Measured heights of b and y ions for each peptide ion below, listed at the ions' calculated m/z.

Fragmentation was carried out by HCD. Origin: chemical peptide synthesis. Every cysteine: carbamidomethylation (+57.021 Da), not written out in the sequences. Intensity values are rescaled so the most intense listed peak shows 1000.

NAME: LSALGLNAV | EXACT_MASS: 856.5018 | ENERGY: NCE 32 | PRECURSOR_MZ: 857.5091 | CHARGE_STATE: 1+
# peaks
- 189.123[81] y2+
- 201.123[140] b2+
- 272.160[546] b3+
- 303.166[302] y3+
- 385.245[302] b4+
- 416.250[174] y4+
- 442.266[1000] b5+
- 473.272[105] y5+
- 555.350[326] b6+
- 586.356[209] y6+
- 657.393[105] y7+
- 669.393[233] b7+
- 740.430[419] b8+

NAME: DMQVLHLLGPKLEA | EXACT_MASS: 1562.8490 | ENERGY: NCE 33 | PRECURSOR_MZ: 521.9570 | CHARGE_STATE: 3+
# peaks
- 247.075[697] b2+
- 279.168[91] y5++
- 332.182[151] y3+
- 362.676[91] b6++
- 375.133[455] b3+
- 460.277[182] y4+
- 474.202[151] b4+
- 489.293[788] y9++
- 545.835[424] y10++
- 557.329[394] y5+
- 587.286[30] b5+
- 595.369[515] y11++
- 614.351[1000] y6+
- 659.398[879] y12++
- 724.345[151] b6+
- 724.918[30] y13++
- 727.435[576] y7+
- 837.429[121] b7+
- 840.519[394] y8+
- 977.578[182] y9+
- 1090.662[121] y10+

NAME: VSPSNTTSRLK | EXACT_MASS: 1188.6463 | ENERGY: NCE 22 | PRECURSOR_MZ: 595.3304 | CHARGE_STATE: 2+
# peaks
- 147.113[10] y1+
- 187.108[40] b2+
- 502.280[1000] y9++
- 503.330[10] y4+
- 545.796[150] y10++
- 604.378[20] y5+
- 705.425[20] y6+
- 819.468[10] y7+
- 1003.553[60] y9+
- 1043.548[10] b10+

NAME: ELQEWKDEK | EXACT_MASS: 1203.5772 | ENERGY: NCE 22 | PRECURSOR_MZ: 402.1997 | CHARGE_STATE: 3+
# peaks
- 147.113[133] y1+
- 243.134[133] b2+
- 260.142[233] y4++
- 276.155[733] y2+
- 353.182[1000] y5++
- 391.182[267] y3+
- 417.703[633] y6++
- 481.733[600] y7++
- 519.277[100] y4+
- 538.275[100] y8++